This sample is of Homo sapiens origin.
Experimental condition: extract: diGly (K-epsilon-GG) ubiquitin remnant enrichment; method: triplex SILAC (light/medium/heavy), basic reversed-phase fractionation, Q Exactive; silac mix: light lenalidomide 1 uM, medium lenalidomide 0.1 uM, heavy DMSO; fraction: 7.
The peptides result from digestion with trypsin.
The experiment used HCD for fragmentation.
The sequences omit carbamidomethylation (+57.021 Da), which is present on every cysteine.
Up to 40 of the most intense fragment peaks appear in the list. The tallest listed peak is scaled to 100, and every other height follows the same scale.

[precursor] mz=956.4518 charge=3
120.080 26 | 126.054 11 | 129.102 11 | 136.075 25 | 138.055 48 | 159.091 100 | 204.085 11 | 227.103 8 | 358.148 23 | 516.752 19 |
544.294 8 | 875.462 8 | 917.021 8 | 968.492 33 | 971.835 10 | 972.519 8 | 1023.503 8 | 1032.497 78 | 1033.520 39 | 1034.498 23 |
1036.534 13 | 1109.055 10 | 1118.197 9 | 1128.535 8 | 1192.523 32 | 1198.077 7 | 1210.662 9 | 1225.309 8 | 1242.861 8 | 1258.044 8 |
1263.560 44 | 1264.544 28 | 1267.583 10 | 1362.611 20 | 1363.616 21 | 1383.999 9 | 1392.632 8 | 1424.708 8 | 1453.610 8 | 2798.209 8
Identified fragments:
544.294  y4
1032.497  y8
516.752  y8 2+
1192.523  y9 +C
1263.560  y10 +A
358.148  b3 +GNW
1392.632  b12
129.102  y1-H2O
968.492  y8-CH4SO
136.075  imm. Y
159.091  imm. W
Best candidate: GNWCYINATLQALVACPPMYHLM(ox)K (likely) or GNWCYINATLQALVACPPM(ox)YHLMK (long shot)
The site of the modification is ambiguous.
Protein: Ubiquitin carboxyl-terminal hydrolase 10 (USP10, Q14694); Location: 421-444; Neutral mass: 2866.334 Da